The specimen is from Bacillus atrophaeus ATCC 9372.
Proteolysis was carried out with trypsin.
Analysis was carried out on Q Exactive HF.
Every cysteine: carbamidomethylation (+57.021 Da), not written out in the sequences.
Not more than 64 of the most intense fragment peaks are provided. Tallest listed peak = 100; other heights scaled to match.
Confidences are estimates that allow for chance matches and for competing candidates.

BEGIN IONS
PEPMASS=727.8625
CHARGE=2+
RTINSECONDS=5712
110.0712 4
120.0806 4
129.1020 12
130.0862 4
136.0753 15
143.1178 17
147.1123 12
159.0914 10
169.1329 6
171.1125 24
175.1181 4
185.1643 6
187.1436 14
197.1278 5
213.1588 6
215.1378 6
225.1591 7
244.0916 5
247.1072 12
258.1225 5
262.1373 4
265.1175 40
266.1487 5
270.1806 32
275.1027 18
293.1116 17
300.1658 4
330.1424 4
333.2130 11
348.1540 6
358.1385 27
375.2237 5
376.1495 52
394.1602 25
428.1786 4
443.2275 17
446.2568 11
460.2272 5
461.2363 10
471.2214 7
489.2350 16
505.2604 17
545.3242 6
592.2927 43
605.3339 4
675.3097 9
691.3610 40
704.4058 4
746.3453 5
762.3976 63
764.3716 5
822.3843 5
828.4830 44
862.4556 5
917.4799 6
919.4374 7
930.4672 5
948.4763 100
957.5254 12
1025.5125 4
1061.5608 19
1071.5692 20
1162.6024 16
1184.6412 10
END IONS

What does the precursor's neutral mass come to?
Using (m/z − 1.00728) × 2, the mass is 1453.710 Da.

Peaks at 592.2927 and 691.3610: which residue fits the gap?
The residue matching the gap of 99.0683 is valine (V), residue mass 99.0684.

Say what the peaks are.
129.10 y1-H2O, 130.09 y1-NH3, 136.08 imm Y, 147.11 y1, 159.09 imm W, 187.14 internal TI-CO, 197.13 internal TI-H2O, 215.14 internal TI, 258.12 internal WA, 265.12 a2, 275.10 b2-H2O, 293.11 b2, 333.21 y3, 376.15 b3-H2O, 394.16 b3, 489.24 b4-H2O, 505.26 y5, 592.29 y6, 675.31 b5-H2O, 691.36 y7, 746.35 b6-H2O, 762.40 y8, 930.47 y9-H2O, 948.48 y9, 1061.56 y10, 1162.60 y11

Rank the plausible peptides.
EYTIWAVSGDSVK, probability 0.99
Further peaks fit a co-eluting peptide: GIVLNEPSVVALDK/2 at m/z 727.42, with 171.11 b2, 262.14 y2, 270.18 b3, 375.22 y3, 446.26 y4, 545.32 y5, 828.48 y8, 957.53 y9, 1071.57 y10